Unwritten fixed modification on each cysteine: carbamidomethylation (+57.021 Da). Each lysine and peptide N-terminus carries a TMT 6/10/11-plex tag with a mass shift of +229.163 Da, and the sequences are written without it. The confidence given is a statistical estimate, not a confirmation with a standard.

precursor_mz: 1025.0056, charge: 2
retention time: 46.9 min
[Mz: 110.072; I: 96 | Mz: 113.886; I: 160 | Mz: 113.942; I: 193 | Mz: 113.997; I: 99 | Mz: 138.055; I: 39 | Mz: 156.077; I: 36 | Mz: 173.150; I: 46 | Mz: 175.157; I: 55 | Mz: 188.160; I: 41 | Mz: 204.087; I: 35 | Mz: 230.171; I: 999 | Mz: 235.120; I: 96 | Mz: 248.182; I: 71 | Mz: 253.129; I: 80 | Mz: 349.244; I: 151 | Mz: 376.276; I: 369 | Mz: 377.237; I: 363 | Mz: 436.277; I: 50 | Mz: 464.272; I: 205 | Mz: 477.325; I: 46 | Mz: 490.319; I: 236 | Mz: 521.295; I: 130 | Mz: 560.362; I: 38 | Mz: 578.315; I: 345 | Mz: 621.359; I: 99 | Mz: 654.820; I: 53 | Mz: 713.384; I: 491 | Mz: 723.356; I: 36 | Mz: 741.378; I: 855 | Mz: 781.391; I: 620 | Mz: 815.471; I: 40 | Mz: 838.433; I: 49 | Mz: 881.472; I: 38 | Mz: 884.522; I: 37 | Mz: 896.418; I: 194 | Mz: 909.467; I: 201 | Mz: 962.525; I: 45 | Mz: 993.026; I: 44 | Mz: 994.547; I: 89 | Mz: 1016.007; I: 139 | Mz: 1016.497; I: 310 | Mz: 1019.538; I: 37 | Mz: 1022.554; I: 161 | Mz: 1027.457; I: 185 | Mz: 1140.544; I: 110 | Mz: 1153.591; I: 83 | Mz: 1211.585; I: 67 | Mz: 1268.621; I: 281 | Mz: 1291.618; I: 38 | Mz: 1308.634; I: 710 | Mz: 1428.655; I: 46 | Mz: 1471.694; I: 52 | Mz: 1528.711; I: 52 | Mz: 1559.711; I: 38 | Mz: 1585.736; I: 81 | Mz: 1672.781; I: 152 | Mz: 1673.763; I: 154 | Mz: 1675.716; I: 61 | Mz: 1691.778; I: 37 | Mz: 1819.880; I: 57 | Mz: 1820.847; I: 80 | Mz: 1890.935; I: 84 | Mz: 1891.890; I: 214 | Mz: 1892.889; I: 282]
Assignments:
376.276  y1 +K
490.319  y2 +N
621.359  y3 +M
781.391  y4 +C
896.418  y5 +D
1027.457  y6 +M
1140.544  y7 +L
1211.585  y8 +A
1308.634  y9 +P
654.820  y9^2+
1471.694  y10 +Y
1528.711  y11 +G
1585.736  y12 +G
1672.781  y13 +S
377.237  b1 +F
464.272  b2 +S
521.295  b3 +G
578.315  b4 +G
741.378  b5 +Y
838.433  b6 +P
909.467  b7 +A
1022.554  b8 +L
1153.591  b9 +M
1268.621  b10 +D
1428.655  b11 +C
1291.618  y9-17
349.244  a1
436.277  a2
713.384  a5
881.472  a7
1016.007  prec-18^2+
1016.497  prec-17^2+
230.171  cleaved tag
Suggested sequence: FSGGYPALMDCMNK, near certain
Modifications: only the fixed ones; Elemental formula: C84[13C]8H143N19[15N]2O25S3; Mass error: +1.5 ppm; Matched intensity: 76%; Bonds covered: 13 of 13; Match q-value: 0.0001; Protein: Nipsnap homolog 1 (Nipsnap1, A0A8I6ALY8); Position in protein: 158-171; Neutral mass: 2047.997 Da; Order not fixed by the main ion series: none

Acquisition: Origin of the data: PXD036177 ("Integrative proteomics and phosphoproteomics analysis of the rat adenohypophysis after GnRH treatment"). The sample was prepared from Rattus norvegicus. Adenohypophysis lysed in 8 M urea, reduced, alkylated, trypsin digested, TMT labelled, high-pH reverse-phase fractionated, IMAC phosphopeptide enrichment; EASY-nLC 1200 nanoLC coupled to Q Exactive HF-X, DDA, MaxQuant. The sample: material: adenohypophysis; multiplexed conditions: negative control and GnRH (gonadorelin) treated. Enzymatic digestion was performed using trypsin. Peptide fragmentation: HCD.